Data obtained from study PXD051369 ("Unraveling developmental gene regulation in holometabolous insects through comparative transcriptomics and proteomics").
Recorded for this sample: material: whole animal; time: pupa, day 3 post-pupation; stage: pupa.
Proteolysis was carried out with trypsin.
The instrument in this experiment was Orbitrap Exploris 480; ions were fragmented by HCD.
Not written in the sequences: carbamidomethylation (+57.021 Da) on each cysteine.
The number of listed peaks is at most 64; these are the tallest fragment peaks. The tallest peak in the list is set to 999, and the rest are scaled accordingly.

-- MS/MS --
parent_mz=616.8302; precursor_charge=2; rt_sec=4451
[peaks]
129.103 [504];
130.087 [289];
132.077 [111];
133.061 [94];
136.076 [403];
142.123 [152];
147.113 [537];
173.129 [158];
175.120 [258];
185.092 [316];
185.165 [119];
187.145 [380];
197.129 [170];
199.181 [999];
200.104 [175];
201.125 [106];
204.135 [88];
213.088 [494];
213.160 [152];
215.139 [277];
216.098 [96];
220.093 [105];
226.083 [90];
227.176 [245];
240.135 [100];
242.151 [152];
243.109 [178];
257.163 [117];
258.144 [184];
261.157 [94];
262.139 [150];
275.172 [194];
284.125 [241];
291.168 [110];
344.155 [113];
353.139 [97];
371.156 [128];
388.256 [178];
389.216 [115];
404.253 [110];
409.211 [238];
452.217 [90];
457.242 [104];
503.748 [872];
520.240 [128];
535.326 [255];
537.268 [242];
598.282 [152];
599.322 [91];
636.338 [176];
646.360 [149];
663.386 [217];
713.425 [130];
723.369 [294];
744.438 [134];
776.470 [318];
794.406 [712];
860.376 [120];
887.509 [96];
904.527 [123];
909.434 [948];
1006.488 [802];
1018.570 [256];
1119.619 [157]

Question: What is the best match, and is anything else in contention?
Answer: LLPDASVQFDK, probability 99%

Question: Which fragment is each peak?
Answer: 147.113: y1 +K; 262.139: y2 +D; 409.211: y3 +F; 537.268: y4 +Q; 636.338: y5 +V; 723.369: y6 +S; 794.406: y7 +A; 909.434: y8 +D; 1006.488: y9 +P; 503.748: y9++; 227.176: b2 +LL; 129.103: y1-H2O; 130.087: y1-NH3; 520.240: y4-NH3; 199.181: a2; 185.092: internal PD-CO; 213.088: internal PD; 240.135: internal ASV-H2O; 258.144: internal ASV; 284.125: internal PDA; 371.156: internal PDAS; 598.282: internal PDASVQ

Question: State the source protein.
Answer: Vesicle-fusing ATPase (A0A8R2R957), residues 177 to 187 (other genes whose proteins hold it: 1).

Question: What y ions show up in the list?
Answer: y1, y2, y3, y4, y5, y6, y7, y8 and y9.

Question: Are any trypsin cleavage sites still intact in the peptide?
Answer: There are none.

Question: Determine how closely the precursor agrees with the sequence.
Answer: The deviation from the calculated m/z of 616.8297 is +0.8 ppm.